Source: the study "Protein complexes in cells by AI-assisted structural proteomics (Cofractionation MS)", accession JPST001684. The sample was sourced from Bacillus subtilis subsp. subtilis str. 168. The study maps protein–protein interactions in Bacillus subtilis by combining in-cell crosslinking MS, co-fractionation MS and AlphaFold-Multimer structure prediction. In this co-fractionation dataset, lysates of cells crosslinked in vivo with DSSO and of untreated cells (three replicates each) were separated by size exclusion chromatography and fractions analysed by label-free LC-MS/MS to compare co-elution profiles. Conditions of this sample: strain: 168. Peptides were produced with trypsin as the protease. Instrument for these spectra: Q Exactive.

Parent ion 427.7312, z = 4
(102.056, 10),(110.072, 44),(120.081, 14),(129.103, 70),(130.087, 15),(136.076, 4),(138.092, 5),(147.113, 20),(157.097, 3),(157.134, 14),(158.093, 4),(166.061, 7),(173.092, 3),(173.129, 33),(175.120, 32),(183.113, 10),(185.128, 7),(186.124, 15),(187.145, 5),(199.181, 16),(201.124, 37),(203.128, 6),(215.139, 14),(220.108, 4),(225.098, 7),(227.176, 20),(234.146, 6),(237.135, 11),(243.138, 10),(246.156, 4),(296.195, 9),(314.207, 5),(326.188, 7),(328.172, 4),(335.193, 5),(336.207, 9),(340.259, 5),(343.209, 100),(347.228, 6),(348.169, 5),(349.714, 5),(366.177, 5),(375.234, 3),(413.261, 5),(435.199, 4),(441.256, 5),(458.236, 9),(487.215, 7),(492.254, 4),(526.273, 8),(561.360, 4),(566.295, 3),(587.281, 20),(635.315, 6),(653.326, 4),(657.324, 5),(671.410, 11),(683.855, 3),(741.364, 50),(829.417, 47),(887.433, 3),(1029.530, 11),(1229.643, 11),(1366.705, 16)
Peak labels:
y1 +R 175.120
y2 +A 246.156
y3 +P 343.209
y4 +D 458.236
y5 +E 587.281
y8 +GGK 829.417
y10 +SI 1029.530
y12 +SL 1229.643
y13 +H 1366.705
y13(2+) 683.855
b2 +IE 243.138
b5 +VHS 566.295
y1-NH3 158.093
y3-NH3 326.188
a2 215.139
a3 314.207
EVH-H2O internal 348.169
EVH internal 366.177
imm. E 102.056
imm. H 110.072
Match: IEVHSLSIGGKEDPAR (prob. 0.99)
Mods: none
Chemical formula: C73H122N22O25
Theoretical neutral mass: 1706.8951 Da
Precursor error: +0.3 ppm
Explained intensity: 42%
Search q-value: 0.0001
Protein: L-arabinose isomerase (araA, P94523)
Precursor neutral mass: 1706.896 Da